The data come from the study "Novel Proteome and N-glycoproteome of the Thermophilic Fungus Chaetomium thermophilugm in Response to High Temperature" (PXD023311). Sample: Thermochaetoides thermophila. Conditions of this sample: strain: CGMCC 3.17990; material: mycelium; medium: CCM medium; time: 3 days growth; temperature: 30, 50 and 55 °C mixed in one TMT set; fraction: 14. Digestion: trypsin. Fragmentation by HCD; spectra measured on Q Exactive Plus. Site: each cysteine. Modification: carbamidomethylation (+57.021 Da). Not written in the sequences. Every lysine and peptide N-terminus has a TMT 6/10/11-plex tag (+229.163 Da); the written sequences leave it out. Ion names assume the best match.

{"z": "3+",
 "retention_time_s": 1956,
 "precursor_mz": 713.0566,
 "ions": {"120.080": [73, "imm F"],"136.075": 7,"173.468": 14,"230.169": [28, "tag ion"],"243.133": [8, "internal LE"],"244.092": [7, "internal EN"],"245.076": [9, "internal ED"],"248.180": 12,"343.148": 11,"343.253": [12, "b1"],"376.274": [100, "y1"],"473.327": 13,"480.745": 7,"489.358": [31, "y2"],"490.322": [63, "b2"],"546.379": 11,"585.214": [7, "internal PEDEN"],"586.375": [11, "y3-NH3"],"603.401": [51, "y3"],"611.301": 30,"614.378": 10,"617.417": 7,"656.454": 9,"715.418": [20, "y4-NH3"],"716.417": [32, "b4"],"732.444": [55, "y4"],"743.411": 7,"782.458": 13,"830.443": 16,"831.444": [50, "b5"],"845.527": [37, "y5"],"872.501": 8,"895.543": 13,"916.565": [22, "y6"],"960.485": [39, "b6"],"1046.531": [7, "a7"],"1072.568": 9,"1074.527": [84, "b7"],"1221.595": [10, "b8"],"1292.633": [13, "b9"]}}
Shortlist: {"LFPEDENFALENIK": "99%"}
Chemical formula: C93[13C]8H155N19[15N]2O29 | Theoretical neutral mass: 2136.1509 Da | Precursor error: -1.4 ppm | Matched intensity: 80% | Protein match: mRNA 3'-end-processing protein RNA14 (CTHT_0016880, G0S2D8) | Location: 681-694 | Stretches of unproven order: P3-E4